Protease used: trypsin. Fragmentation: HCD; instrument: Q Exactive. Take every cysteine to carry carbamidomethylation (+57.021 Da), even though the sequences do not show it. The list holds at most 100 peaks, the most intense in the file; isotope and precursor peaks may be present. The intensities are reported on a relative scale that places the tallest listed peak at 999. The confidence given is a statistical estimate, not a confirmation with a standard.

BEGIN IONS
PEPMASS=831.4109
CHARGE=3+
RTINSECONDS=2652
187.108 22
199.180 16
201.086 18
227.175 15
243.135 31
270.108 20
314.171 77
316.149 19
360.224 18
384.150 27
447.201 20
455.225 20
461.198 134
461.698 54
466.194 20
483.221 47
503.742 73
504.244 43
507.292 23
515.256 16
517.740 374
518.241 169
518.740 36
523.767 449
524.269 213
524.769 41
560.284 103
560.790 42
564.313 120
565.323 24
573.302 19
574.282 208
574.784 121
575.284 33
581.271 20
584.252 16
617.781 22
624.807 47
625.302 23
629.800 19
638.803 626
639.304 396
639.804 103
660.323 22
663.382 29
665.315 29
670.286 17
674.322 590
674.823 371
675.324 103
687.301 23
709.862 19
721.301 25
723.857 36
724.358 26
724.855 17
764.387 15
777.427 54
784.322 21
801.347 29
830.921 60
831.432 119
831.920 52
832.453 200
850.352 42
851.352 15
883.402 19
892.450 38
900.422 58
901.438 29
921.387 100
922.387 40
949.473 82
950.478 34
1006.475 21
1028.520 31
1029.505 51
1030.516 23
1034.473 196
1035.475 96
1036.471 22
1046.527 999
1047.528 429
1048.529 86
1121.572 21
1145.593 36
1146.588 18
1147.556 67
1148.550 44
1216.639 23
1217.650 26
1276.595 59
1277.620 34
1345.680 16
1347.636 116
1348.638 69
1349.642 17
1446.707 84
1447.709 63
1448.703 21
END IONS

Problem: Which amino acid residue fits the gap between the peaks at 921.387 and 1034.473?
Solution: The step is 113.086; leucine or isoleucine (L/I) has residue mass 113.084 and matches it.

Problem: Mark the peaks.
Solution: 360.224 [y3]; 507.292 [y4]; 564.313 [y5]; 663.382 [y6]; 777.427 [y7]; 892.450 [y8]; 949.473 [y9]; 1046.527 [y10]; 523.767 [y10^2]; 1145.593 [y11]; 573.302 [y11^2]; 1216.639 [y12]; 1345.680 [y13]; 187.108 [b2]; 316.149 [b3]; 584.252 [b5]; 721.301 [b6]; 850.352 [b7]; 921.387 [b8]; 461.198 [b8^2]; 1034.473 [b9]; 517.740 [b9^2]; 1147.556 [b10]; 574.282 [b10^2]; 1276.595 [b11]; 638.803 [b11^2]; 1347.636 [b12]; 674.322 [b12^2]; 1446.707 [b13]; 723.857 [b13^2]; 1028.520 [y10-H2O]; 1029.505 [y10-NH3]; 515.256 [y10-NH3^2]; 629.800 [b11-H2O^2]; 665.315 [b12-H2O^2]; 1006.475 [a9]; 199.180 [int LI-CO]; 201.086 [int EA]; 227.175 [int LI]; 243.135 [int IE]; 270.108 [int PGD]; 314.171 [int EAL]; 384.150 [int PGDN]; 483.221 [int PGDNV]; 461.698 [b8^2+i]; 518.241 [b9^2+i]; 518.740 [b9^2+2i]; 524.269 [y10^2+i]; 524.769 [y10^2+2i]; 574.784 [b10^2+i]; 575.284 [b10^2+2i]; 639.304 [b11^2+i]; 639.804 [b11^2+2i]; 674.823 [b12^2+i]; 675.324 [b12^2+2i]; 724.358 [b13^2+i]; 724.855 [b13^2+2i]; 851.352 [b7+i]; 922.387 [b8+i]; 950.478 [y9+i]; 1030.516 [y10-NH3+i]; 1035.475 [b9+i]; 1036.471 [b9+2i]; 1047.528 [y10+i]; 1048.529 [y10+2i]; 1146.588 [y11+i]; 1148.550 [b10+i]; 1217.650 [y12+i]; 1348.638 [b12+i]; 1349.642 [b12+2i]; 1447.709 [b13+i]; 1448.703 [b13+2i]

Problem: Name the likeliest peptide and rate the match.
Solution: SVEMHHEALIEAVPGDNVGFNVK
Match probability: 0.99
Other candidates: nothing close